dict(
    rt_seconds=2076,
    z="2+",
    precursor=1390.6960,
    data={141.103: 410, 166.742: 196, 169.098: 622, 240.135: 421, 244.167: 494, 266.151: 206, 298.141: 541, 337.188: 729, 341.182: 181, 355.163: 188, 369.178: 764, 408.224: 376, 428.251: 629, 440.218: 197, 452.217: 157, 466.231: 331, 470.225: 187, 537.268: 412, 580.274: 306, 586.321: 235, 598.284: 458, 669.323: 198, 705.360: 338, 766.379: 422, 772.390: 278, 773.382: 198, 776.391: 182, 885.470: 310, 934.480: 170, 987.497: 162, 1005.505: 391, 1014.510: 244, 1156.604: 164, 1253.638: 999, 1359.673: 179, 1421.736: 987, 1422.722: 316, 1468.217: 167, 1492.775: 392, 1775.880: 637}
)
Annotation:
ion	m/z
y2 +PK	244.167
y4 +PS	428.251
y6 +SA	586.321
y8 +GE	772.390
y9 +L	885.470
y10 +E	1014.510
y12 +AA	1156.604
y13 +P	1253.638
y15 +PA	1421.736
y16 +A	1492.775
y19 +PGE	1775.880
b2 +AP	169.098
b3 +A	240.135
b4 +P	337.188
b5 +A	408.224
b8 +PAE	705.360
b9 +A	776.391
b11 +TG	934.480
b12 +A	1005.505
b16	1359.673
b12-H2O	987.497
a2	141.103
internal PAP	266.151
internal PAE	298.141
internal APGE	355.163
internal APAE	369.178
internal PGEAP	452.217
internal PAPAE	466.231
internal PAEAT	470.225
internal PAPAEA	537.268
Rank 1: APAPAPAEATGAPGEAPAPAAELGESAPSPK - 99%
Cleavages seen: 18 of 30 | Measured neutral mass: 2779.377 Da | Order not shown by the fragments: A1-P2, P6-E8, T10-G11, P13-E15, P17-A18, G24-E25, S26-A27, P28-S29, P30-K31

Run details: Sampled organism(s): Homo sapiens. Conditions of this sample: clinical group: histologically normal; time: adult; material: heart; extract: basic reversed-phase peptide fractionation; method: basic reversed-phase fractionation, LTQ Orbitrap Velos; fraction: 26. Fragmentation was done with HCD.